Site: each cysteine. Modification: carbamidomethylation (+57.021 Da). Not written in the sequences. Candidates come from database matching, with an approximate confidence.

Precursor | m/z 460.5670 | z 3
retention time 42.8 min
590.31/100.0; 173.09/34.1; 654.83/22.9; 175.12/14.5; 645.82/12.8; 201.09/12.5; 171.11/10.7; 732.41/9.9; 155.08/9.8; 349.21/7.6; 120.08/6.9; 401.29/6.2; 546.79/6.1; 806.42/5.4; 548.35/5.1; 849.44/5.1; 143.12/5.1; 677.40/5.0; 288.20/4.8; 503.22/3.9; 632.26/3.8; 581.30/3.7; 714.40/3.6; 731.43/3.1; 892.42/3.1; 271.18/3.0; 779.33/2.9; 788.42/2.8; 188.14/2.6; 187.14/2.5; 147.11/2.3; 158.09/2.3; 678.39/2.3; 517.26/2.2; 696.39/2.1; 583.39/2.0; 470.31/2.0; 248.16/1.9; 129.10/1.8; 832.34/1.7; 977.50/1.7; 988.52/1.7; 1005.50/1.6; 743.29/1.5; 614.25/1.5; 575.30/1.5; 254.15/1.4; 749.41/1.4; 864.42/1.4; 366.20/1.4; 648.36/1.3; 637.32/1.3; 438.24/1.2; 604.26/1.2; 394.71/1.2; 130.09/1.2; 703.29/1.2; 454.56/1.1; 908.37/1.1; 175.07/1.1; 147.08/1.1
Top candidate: AESSRGDEFLLR
Reliability: 99%
Modified residues: none
Formula: C58H94N18O21
Monoisotopic mass: 1378.6841 Da
Error: -3.6 ppm
Intensity explained: 69%
Bond coverage: 9 of 11
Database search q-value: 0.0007
Protein's organism: Nitrososphaera viennensis
Neutral mass: 1378.679 Da
Explained peaks: 120.08 (immonium F), 147.08 (internal-SS-28), 158.09 (y1-17), 173.09 (a2), 175.07 (internal-SS), 175.12 (y1), 201.09 (b2), 271.18 (y2-17), 288.20 (y2), 401.29 (y3), 454.56 (parent-18^3+), 546.79 (y9^2+), 548.35 (y4), 581.30 (y10-18^2+), 590.31 (y10^2+), 645.82 (y11-18^2+), 654.83 (y11^2+), 677.40 (y5), 703.29 (b7), 832.34 (b8), 849.44 (y7), 988.52 (y8-17)

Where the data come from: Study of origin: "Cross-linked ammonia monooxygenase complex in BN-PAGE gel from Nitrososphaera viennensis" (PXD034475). The sample originates from Nitrososphaera viennensis EN76. Sample details: strain: EN76; material: membrane protein complex (ammonia monooxygenase band); treatment: DSSO cross-linking; medium: freshwater medium with ammonium chloride and pyruvate, continuous culture; extract: DDM membrane extract, BN-PAGE band 7. The digestion used trypsin. Fragmentation: HCD; instrument: Q Exactive HF.